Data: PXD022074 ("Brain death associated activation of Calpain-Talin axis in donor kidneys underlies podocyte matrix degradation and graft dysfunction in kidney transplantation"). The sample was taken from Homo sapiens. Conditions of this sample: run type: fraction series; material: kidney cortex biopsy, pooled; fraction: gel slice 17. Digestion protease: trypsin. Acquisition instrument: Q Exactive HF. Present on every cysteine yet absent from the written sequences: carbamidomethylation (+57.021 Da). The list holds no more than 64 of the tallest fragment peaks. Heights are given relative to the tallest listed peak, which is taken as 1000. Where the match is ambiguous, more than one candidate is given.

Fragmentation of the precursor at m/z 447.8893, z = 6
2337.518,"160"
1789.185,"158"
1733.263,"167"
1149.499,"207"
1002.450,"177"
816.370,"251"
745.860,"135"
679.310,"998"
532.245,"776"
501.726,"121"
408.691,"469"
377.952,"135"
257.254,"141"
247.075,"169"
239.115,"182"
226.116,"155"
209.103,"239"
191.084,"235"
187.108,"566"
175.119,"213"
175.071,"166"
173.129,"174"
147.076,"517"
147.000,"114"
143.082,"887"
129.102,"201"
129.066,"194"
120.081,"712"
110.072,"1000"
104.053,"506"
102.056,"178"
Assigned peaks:
mz,ion
175.119,y1
532.245,y5
679.310,y6
816.370,y7
408.691,y7^2
1002.450,y8
501.726,y8^2
1149.499,y9
745.860,y12^2
173.129,a2
147.076,int(SS-28)
175.071,int(SS)
209.103,int(HA)
239.115,int(TH)
247.075,int(MD)
102.056,imm(E)
104.053,imm(M)
110.072,imm(H)
120.081,imm(F)
Top candidate: LSSMDVTHAHLVNKFWHFGGNER 0.90
Formula: C120H176N36O33S
Calculated mass: 2681.2921 Da
Mass error: +0.0 ppm
Bonds covered: 7 of 22
Taxon: Homo sapiens
Measured neutral mass: 2681.292 Da
Stretches of unproven order: L1-L11, V12-K14, G19-E22